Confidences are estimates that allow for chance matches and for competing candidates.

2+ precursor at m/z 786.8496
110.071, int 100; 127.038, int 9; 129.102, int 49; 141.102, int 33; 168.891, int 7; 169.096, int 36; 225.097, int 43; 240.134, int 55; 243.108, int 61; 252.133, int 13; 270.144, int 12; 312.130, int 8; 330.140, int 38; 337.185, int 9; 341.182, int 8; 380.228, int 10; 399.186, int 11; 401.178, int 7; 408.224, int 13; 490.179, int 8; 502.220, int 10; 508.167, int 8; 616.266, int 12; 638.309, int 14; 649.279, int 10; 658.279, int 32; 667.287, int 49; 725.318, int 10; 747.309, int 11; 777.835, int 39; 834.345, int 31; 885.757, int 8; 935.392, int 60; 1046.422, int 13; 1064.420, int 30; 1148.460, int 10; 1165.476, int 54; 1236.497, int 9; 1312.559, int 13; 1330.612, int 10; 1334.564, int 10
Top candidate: [Gln->pyro-Glu]-QKPATETSMNTASHS
ID confidence: 0.99
Mods: cyclisation to pyroglutamate on the N-terminus
Explained intensity: 88%
Bond coverage: 12 of 14
Organism: Homo sapiens
Measured neutral mass: 1571.685 Da
Order not fixed by the main ion series: Q1-K2, H14-S15
Assigned peaks:
110.071, int 100 [imm. H]; 127.038, int 9 [n/a]; 129.102, int 49 [n/a]; 141.102, int 33 [int(PA-CO)]; 168.891, int 7 [n/a]; 169.096, int 36 [int(PA)]; 225.097, int 43 [y2-H2O]; 240.134, int 55 [b2]; 243.108, int 61 [y2]; 252.133, int 13 [int(PAT-H2O)]; 270.144, int 12 [int(PAT)]; 312.130, int 8 [y3-H2O]; 330.140, int 38 [y3]; 337.185, int 9 [b3]; 341.182, int 8 [n/a]; 380.228, int 10 [a4]; 399.186, int 11 [int(PATE)]; 401.178, int 7 [y4]; 408.224, int 13 [b4]; 490.179, int 8 [n/a]; 502.220, int 10 [y5]; 508.167, int 8 [n/a]; 616.266, int 12 [y6]; 638.309, int 14 [b6]; 649.279, int 10 [n/a]; 658.279, int 32 [y13-H2O(2+)]; 667.287, int 49 [y13(2+)]; 725.318, int 10 [b14-H2O(2+)]; 747.309, int 11 [y7]; 777.835, int 39 [prec-H2O(2+)]; 834.345, int 31 [y8]; 885.757, int 8 [n/a]; 935.392, int 60 [y9]; 1046.422, int 13 [y10-H2O]; 1064.420, int 30 [y10]; 1148.460, int 10 [y11-NH3]; 1165.476, int 54 [y11]; 1236.497, int 9 [y12]; 1312.559, int 13 [b13-H2O]; 1330.612, int 10 [b13]; 1334.564, int 10 [n/a]

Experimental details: Organism: Homo sapiens. Sample conditions: material: cultured cells; method: SILAC triplex (light, medium, heavy), Q Exactive HCD DDA; mixed cell types: embryonic stem cells, embryonic stem cell-derived MSC, bone marrow-derived MSC; extract: nuclear protein fraction; fraction: 8. How were the ions fragmented? By HCD.